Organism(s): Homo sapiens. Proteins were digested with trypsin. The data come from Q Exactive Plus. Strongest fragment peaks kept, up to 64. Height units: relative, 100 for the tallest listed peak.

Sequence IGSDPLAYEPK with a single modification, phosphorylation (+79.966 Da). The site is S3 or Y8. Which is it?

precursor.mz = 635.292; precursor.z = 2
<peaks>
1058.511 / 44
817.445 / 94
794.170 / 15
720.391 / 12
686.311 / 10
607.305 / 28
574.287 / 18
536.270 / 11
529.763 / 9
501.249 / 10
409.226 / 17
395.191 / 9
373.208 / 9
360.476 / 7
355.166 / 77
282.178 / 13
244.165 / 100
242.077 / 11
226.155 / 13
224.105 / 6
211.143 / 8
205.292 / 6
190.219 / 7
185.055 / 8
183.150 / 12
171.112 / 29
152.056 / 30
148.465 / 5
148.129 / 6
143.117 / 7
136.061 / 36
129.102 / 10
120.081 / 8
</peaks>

It is on S3, making the peptide IGS[Phospho]DPLAYEPK. y7++ at 409.226, y5 at 607.305 and y7 at 817.445: consistent with S3, not with Y8.

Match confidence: 0.99
Peak identities:
  244.165 y2
  817.445 y7
  1058.511 y10-H3PO4
  171.112 b2
  607.305 y5
  574.287 internal-PLAYE
  409.226 y7++
  282.178 internal-PLA
  226.155 y2-H2O
  183.150 internal-PL-CO
  720.391 y6
  536.270 y4
  129.102 y1-H2O
  501.249 y9-H3PO4++
  529.763 y10-H3PO4++
  373.208 y3
  211.143 internal-PL
  143.117 a2